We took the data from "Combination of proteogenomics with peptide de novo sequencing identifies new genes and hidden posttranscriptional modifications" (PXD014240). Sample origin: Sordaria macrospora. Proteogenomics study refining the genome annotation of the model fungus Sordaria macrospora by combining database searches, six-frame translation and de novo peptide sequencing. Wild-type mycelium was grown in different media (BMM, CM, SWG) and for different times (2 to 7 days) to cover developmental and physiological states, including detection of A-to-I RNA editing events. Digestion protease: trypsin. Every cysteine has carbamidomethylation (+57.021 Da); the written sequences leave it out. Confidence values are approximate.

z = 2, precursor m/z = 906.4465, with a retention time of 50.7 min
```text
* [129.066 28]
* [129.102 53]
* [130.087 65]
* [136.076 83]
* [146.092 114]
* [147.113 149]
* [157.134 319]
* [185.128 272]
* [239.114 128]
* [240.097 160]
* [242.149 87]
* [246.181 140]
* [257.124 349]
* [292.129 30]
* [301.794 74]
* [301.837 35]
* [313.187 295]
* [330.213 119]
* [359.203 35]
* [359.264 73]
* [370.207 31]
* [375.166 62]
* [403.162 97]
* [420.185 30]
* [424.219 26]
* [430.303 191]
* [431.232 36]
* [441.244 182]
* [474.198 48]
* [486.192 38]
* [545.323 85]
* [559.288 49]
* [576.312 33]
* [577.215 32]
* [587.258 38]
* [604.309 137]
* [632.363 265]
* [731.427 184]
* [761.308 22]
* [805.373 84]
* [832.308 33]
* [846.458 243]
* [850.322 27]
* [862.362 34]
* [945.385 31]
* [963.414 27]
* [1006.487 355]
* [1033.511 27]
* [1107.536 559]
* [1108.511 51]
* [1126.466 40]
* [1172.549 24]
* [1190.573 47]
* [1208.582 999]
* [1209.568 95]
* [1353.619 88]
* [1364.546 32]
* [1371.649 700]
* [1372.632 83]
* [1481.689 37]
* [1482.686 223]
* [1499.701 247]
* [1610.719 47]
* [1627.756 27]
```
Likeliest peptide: ALQQYTTCDVSDALVK, confident, 99%
Mods: only the fixed ones; Molecular formula: C77H126N20O28S; Mass error: +0.7 ppm; Share of listed intensity explained: 79%; Cleavages seen: 14 of 15; Source protein: Uncharacterized protein (SMACR_00505, A0A8S9A0Y1); Precursor neutral mass: 1810.878 Da
Interpreted peaks: 129.102 (y1-H2O); 130.087 (y1-NH3); 136.076 (Imm-Y); 147.113 (y1); 157.134 (a2); 185.128 (b2); 242.149 (LQ internal); 246.181 (y2); 257.124 (QQ internal); 292.129 (QY internal); 313.187 (b3); 359.264 (y3); 370.207 (LQQ internal); 420.185 (QQY internal); 424.219 (b4-NH3); 430.303 (y4); 441.244 (b4); 545.323 (y5); 576.312 (a5); 604.309 (b5); 632.363 (y6); 731.427 (y7); 805.373 (y14-H2O++); 846.458 (y8); 1006.487 (y9); 1107.536 (y10); 1190.573 (y11-H2O); 1208.582 (y11); 1371.649 (y12); 1481.689 (y13-H2O); 1482.686 (y13-NH3); 1499.701 (y13); 1627.756 (y14)